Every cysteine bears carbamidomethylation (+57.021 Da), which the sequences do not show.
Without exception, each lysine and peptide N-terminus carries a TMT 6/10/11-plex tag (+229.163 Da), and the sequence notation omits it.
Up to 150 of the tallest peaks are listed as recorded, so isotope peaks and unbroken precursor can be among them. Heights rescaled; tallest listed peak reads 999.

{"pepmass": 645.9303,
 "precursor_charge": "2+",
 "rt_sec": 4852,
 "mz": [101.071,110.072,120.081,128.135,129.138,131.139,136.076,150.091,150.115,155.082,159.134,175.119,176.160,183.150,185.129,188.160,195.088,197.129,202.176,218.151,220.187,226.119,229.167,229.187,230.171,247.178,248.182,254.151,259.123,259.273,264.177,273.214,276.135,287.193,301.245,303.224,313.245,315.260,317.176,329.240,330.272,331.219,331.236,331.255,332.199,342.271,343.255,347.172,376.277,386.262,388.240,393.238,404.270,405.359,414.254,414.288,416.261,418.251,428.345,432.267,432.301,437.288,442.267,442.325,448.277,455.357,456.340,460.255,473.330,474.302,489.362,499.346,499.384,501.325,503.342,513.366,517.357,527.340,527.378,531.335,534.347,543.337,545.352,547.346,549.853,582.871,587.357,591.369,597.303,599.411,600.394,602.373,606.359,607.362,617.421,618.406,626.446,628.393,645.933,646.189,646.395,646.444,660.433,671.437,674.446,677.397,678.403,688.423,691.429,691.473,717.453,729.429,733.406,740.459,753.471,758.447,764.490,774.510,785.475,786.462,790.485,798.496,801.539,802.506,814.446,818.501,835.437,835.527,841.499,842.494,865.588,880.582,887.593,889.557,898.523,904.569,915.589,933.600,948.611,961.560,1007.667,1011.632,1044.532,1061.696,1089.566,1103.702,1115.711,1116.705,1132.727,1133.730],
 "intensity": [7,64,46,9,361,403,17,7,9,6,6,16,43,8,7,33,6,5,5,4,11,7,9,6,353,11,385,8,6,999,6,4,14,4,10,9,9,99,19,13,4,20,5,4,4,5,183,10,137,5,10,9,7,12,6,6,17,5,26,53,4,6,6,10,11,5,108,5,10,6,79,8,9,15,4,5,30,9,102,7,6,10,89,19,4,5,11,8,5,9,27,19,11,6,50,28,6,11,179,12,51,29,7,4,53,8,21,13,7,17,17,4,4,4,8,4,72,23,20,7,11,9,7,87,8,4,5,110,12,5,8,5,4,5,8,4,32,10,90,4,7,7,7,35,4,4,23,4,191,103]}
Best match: LIAFQLK
Assignment confidence: secure
PTMs: only the fixed ones
Error: -1.3 ppm
Intensity explained: 47%
Bond coverage: 6 of 6
Observed mass: 1289.846 Da
Order taken from the database: none
Ions assigned: y1 376.277, y2 489.362, y3 617.421, y4 764.490, y5 835.527, y6 948.611, b1 343.255, b2 456.340, b3 527.378, b4 674.446, b5 802.506, b6 915.589, y3-H2O 599.411, y3-NH3 600.394, y5-NH3 818.501, b5-NH3 785.475, a1 315.260, a2 428.345, a3 499.384, a5 774.510, a6 887.593, precursor++ 645.933, int IAF 332.199, int AFQ 347.172, int IAFQ 460.255, immonium Q 101.071, immonium F 120.081, whole tag 230.171, reporter 128.135, reporter 129.138, reporter 131.139

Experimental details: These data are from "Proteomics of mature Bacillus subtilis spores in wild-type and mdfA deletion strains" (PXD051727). Source organism: Bacillus subtilis PY79. Sample conditions: strain: PY79; material: mature spores; extract: high pH reversed-phase peptide fraction; fraction: 8. Protease for the digest: trypsin. Measured on Orbitrap Fusion.